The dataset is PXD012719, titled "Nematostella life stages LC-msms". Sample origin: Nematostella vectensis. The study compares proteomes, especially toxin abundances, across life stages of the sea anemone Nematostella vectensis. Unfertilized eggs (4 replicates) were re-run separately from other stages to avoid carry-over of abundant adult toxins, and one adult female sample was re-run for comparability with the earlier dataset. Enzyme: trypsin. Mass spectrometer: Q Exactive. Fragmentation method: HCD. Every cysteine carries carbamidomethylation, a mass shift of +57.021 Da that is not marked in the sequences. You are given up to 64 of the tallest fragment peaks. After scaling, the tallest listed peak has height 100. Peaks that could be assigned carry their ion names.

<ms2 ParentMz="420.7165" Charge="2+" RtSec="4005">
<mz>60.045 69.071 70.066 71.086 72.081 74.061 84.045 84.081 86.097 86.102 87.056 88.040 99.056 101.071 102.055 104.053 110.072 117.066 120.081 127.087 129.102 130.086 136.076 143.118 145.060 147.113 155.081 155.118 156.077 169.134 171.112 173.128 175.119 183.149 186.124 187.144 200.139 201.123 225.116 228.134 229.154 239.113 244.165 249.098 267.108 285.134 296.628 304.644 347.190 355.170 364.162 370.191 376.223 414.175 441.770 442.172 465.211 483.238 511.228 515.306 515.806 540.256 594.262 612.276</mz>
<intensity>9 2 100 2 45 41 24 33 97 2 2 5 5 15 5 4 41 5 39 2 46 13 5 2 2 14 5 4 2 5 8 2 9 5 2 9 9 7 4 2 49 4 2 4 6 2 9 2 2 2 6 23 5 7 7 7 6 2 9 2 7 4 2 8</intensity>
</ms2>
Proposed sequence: none found
Precursor neutral mass: 839.418 Da